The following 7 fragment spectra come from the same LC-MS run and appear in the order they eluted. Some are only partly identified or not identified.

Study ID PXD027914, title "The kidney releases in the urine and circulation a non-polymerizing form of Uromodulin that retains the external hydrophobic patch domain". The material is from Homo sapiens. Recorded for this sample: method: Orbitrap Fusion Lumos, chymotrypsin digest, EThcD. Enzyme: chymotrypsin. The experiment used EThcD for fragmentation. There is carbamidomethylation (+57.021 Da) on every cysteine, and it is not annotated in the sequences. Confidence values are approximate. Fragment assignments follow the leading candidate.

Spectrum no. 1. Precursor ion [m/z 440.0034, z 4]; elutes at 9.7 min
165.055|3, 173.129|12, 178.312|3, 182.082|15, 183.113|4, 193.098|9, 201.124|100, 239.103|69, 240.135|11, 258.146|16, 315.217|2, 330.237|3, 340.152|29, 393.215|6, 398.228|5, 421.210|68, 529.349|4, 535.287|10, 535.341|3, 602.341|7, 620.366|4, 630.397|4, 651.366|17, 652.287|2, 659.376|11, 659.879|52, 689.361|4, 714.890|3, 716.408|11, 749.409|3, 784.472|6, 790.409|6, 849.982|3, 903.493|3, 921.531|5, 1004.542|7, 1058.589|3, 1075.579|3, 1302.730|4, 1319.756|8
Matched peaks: -
Best hit: not identified

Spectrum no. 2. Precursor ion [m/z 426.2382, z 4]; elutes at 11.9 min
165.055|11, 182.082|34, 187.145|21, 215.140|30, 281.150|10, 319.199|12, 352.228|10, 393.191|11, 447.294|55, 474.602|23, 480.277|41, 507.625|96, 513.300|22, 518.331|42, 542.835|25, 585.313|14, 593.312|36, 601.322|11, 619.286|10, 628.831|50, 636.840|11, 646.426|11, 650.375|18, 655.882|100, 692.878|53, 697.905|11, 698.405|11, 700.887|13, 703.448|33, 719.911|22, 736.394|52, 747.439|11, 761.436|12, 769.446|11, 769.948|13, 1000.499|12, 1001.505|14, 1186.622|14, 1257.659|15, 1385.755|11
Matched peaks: -
Best hit: no reliable match

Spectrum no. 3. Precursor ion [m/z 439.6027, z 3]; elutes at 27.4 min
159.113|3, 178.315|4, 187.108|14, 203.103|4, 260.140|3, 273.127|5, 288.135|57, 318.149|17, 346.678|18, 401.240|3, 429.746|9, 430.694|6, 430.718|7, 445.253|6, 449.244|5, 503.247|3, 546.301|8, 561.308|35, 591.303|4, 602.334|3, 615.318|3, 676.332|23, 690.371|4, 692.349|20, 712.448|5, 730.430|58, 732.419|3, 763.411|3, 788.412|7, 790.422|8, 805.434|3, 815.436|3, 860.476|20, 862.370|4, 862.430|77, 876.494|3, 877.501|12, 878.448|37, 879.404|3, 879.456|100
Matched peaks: -
Best hit: none found

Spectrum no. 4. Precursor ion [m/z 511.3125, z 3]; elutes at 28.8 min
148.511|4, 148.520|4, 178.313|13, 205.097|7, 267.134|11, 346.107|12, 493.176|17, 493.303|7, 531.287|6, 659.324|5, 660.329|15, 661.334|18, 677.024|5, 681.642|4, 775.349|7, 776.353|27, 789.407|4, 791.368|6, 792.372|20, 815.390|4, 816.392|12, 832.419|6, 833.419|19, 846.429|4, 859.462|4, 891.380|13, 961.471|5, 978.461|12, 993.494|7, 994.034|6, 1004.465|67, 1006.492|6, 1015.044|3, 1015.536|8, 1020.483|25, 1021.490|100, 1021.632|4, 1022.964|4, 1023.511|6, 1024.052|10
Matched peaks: -
Best hit: unknown

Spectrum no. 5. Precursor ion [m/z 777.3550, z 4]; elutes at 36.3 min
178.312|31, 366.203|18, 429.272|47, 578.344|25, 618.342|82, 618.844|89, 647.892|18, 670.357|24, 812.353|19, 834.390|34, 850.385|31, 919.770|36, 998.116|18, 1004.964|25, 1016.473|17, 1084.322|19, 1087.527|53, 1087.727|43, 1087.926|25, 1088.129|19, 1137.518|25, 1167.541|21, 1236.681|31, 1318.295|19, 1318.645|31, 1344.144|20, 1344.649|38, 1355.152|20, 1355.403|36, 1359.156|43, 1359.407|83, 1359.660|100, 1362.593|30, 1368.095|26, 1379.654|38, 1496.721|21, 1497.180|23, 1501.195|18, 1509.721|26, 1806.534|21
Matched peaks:
m/z 1137.518: z20^2
m/z 1344.144: z24^2
m/z 834.390: c7
m/z 1318.645: c12
m/z 1004.964: c18^2
m/z 1368.095: c24^2
m/z 998.116: c26^3 +TR
m/z 1344.649: z24^2 iso1
Best hit: ENCRVGTTVGQVCATDKDEPDTM(+15.99)HTRL, 60%

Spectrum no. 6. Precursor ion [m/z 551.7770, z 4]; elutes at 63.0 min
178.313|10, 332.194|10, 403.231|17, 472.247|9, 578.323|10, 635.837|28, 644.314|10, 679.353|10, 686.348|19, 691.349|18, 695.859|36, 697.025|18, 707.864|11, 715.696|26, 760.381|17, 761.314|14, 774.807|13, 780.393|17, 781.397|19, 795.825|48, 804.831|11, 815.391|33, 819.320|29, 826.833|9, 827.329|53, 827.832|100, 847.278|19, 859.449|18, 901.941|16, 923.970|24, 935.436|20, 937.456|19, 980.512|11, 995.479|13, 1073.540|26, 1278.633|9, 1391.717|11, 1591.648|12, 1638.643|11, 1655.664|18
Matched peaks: -
Best hit: no confident match

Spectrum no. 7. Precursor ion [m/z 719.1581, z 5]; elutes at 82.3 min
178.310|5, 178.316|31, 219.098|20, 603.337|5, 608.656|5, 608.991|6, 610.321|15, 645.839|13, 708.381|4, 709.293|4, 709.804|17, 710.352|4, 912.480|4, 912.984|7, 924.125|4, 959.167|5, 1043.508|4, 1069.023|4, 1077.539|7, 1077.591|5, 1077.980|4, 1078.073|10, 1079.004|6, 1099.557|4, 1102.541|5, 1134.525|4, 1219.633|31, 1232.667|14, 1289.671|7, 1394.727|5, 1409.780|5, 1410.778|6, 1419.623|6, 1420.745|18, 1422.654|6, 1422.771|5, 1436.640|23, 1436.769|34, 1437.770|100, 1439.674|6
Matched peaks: -
Best hit: no confident match